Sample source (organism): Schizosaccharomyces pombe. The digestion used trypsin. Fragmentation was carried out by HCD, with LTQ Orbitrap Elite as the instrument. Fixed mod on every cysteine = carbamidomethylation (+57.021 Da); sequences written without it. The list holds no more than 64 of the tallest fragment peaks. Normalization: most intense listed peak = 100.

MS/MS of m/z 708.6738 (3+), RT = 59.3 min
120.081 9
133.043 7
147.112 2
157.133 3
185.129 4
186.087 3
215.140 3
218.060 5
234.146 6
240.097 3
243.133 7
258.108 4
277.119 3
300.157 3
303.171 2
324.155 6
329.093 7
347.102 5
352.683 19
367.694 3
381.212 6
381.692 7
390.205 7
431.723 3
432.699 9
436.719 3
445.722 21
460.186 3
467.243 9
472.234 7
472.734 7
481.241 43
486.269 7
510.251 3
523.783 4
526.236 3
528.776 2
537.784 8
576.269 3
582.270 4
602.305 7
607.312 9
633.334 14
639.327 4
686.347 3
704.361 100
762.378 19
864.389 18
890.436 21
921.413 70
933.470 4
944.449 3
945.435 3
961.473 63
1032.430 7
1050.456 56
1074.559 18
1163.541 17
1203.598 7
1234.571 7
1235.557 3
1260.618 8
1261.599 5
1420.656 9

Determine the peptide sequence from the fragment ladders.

A precursor at m/z 708.6738 with charge 3+ means a neutral mass of 2123.000 Da.

y series, C-terminal residue first, counted from water plus a proton (19.018):
y1 147.112: +128.094 = K
y2 234.146: +87.034 = S
y3 381.212: +147.066 = F
y4 510.251: +129.039 = E
y5 607.312: +97.061 = P
y6 704.361: +97.049 = P
y7 864.389: +160.028 = C(+57.02)
y8 921.413: +57.024 = G
y9 1050.456: +129.043 = E
y10 1163.541: +113.085 = L/I
y11 1234.571: +71.030 = A
MH+ exceeds the last y ion by 889.44, corresponding to a gap of unknown composition

The b-ion series, read from the N-terminus, with a start of 1.007 (one proton):
b? 486.269: +485.262 = a gap of unknown composition
b? 633.334: +147.065 = F
b? 762.378: +129.044 = E
b? 890.436: +128.058 = Q
b? 961.473: +71.037 = A
b? 1074.559: +113.086 = L/I
b? 1203.598: +129.039 = E
b? 1260.618: +57.020 = G
b? 1420.656: +160.038 = C(+57.02)

Putting the steps together: {485.262}FEQALEGCPPEFSK. This is not a full sequence. Read L as L or I.

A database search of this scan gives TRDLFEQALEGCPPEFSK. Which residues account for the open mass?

- TRDL: calculated 485.260, observed 485.262
Total: 2122.999 Da calculated, 2123.000 Da from the precursor.

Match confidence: high
Matched peaks: 120.081 = immonium F | 133.043 = immonium C(cam) | 147.112 = y(1) | 157.133 = AL-28 internal | 185.129 = AL internal | 215.140 = LE-28 internal | 218.060 = GC internal | 234.146 = y(2) | 240.097 = EQ-18 internal | 243.133 = LE internal | 258.108 = EQ internal | 277.119 = FE internal | 300.157 = LEG internal | 324.155 = PPE internal | 329.093 = EGC-18 internal | 347.102 = EGC internal | 352.683 = y(6)^2 | 381.212 = y(3) | 381.692 = b(6)^2 | 390.205 = LFE internal | 432.699 = y(7)^2 | 436.719 = b(7)-18^2 | 445.722 = b(7)^2 | 460.186 = LEGC internal | 472.234 = b(8)-18^2 | 472.734 = b(8)-17^2 | 481.241 = b(8)^2 | 486.269 = b(4) | 510.251 = y(4) | 528.776 = b(9)-18^2 | 537.784 = b(9)^2 | 582.270 = y(10)^2 | 602.305 = b(10)^2 | 607.312 = y(5) | 633.334 = b(5) | 686.347 = y(6)-18 | 704.361 = y(6) | 762.378 = b(6) | 864.389 = y(7) | 890.436 = b(7) | 921.413 = y(8) | 944.449 = b(8)-17 | 961.473 = b(8) | 1032.430 = y(9)-18 | 1050.456 = y(9) | 1074.559 = b(9) | 1163.541 = y(10) | 1203.598 = b(10) | 1234.571 = y(11) | 1260.618 = b(11) | 1420.656 = b(12)